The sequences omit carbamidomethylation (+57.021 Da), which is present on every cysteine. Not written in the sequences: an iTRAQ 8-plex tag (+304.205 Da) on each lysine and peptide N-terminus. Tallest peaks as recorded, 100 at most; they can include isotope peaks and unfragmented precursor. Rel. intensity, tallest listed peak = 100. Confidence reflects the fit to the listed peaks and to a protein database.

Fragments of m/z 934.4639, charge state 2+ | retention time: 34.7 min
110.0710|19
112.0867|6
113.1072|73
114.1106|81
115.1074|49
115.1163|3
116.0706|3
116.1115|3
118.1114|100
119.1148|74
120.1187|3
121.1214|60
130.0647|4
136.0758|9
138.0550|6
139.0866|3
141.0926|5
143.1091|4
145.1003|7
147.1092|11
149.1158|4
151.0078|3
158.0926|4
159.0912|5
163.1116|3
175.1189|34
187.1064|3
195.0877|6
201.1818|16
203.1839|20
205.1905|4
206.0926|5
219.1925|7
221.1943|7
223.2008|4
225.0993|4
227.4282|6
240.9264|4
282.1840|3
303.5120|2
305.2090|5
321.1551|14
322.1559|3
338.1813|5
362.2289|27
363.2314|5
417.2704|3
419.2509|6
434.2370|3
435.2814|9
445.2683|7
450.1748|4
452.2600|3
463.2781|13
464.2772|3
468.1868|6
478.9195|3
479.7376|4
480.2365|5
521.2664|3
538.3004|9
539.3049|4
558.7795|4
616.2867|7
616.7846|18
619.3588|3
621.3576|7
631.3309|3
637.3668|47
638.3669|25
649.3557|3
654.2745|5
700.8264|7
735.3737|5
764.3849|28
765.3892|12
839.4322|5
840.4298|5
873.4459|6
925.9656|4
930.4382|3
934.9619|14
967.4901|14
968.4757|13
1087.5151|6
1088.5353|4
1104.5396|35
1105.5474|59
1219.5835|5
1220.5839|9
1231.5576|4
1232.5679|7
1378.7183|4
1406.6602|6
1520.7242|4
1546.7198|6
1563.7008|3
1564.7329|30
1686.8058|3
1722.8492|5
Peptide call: GTWDHGASDVSLYR, 99%
Modifications: only the fixed ones; Matched intensity: 70%; Backbone bonds with an ion: 11 of 13; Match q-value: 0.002; Precursor neutral mass: 1866.913 Da
Annotated peaks:
  118.1114 reporter ion
  114.1106 reporter ion
  119.1148 reporter ion
  113.1072 reporter ion
  121.1214 reporter ion
  115.1074 reporter ion
  637.3668 y5
  1104.5396 y10
  175.1189 y1
  764.3849 b4
  362.2289 b1
  638.3669 y5 iso1
  110.0710 immonium H
  321.1551 y2-NH3
  967.4901 y9
  463.2781 b2
  765.3892 b4 iso1
  136.0758 immonium Y
  538.3004 y4
  435.2814 a2
  445.2683 b2-H2O
  616.2867 b9(2+)
  621.3576 a3
  1232.5679 b9 iso1
  1087.5151 y10-NH3
  195.0877 int. HG
  112.0867 immonium R-NH3
  363.2314 b1 iso1
  338.1813 y2
  839.4322 y7
  1219.5835 y11
  159.0912 immonium W
  840.4298 y7 iso1
  735.3737 y6-NH3
  1231.5576 b9
  158.0926 y1-NH3
  558.7795 b8(2+)
  925.9656 precursor-NH3(2+)
  539.3049 y4 iso1
  115.1163 reporter ion
  322.1559 y2-NH3 iso1
  464.2772 b2 iso1
  120.1187 reporter ion
  649.3557 b3
  116.1115 reporter ion
  619.3588 y5-H2O
  187.1064 int. VS
  434.2370 y3-NH3
  521.2664 y4-NH3

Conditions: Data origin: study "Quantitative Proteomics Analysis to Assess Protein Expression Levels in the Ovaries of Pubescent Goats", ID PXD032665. Taxonomy: Capra hircus. Recorded for this sample: strain: Anhui white goat; material: ovary; itraq mix: prepubertal and pubertal ovaries. Digested with trypsin. Mass spectrometer: Q Exactive HF.